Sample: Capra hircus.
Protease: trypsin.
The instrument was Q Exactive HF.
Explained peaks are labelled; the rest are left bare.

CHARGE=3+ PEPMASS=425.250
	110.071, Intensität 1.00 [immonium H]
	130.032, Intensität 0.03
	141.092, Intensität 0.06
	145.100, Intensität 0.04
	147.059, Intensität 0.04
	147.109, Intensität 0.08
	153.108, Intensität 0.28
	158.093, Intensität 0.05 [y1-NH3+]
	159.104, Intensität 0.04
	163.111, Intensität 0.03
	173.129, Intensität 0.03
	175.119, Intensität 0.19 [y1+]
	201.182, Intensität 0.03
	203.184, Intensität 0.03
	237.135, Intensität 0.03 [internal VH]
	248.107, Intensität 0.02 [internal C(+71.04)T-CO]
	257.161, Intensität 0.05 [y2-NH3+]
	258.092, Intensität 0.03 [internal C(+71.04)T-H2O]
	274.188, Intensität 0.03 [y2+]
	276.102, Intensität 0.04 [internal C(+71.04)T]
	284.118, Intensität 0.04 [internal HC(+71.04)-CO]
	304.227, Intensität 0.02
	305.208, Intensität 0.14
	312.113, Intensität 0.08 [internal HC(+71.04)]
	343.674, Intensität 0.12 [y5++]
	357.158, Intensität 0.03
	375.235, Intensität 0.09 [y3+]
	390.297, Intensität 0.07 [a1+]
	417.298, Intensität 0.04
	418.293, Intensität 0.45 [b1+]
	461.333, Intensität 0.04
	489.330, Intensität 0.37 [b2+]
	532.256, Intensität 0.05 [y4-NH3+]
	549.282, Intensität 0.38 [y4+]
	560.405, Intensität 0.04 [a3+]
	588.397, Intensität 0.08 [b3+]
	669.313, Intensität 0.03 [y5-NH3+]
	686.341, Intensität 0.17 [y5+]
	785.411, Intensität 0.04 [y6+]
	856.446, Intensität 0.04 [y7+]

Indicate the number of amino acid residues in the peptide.
A total of 8 residues.

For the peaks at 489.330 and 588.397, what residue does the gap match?
The residue mass of valine (V) is 99.068, which matches the gap of 99.067.

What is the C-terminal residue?
R (arginine).

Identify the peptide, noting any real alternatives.
(+304.21)-IAVHC(+71.04)TVR, probability 90%

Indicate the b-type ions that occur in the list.
b1, b2 and b3.